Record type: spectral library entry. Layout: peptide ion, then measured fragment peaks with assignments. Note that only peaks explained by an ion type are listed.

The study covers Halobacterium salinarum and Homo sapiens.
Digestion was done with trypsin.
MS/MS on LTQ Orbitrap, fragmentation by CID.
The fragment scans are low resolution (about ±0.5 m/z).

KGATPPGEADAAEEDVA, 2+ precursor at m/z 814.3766
340.23  55 = b4-H2O / 358.14  114 = b4 / 598.28  21 = b13^2 / 662.76  30 = b14^2 / 720.18  311 = b15^2 or b8-H2O
760.75  448 = b16-H2O^2 / 769.74  1000 = b16^2 / 924.40  24 = b10 / 995.45  30 = b11 / 1066.43  49 = b12
1195.42  46 = b13 / 1270.51  79 = y13 / 1324.53  30 = b14 / 1439.49  24 = b15
Reliability: 99%

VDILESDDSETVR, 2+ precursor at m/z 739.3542
328.00  95 = b3 / 375.17  165 = y3 / 504.17  93 = y4 / 552.19  48 = b5-H2O / 570.21  227 = b5
575.72  56 = y10^2 / 591.29  136 = y5 / 632.18  262 = y11^2 / 639.18  85 = b6-H2O / 706.29  146 = y6
730.20  412 = prec-H2O^2 / 821.29  328 = y7 / 890.31  84 = y8-H2O / 908.37  1000 = y8 / 1019.36  167 = y9-H2O
1037.35  997 = y9 / 1132.35  37 = y10-H2O / 1150.40  392 = y10
Reliability: 99%

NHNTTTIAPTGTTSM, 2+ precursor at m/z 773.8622
568.01  43 = b5 / 597.22  57 = y6 / 598.22  22 = y6 isotope / 651.29  23 = b6-H2O / 669.23  35 = b6
676.16  59 = y7-H2O / 677.32  13 = y7-H2O isotope / 690.28  222 = b14-H2O^2 / 694.22  866 = y7 / 747.17  185 = y8-H2O
748.16  13 = y8-H2O isotope / 765.24  611 = y8 / 782.18  67 = b7 / 835.29  66 = b8-H2O / 853.26  1000 = b8
854.43  10 = b8 isotope / 878.26  53 = y9 / 950.32  22 = b9 / 979.39  58 = y10 / 1051.39  78 = b10
1209.42  51 = b12
Reliability: 99%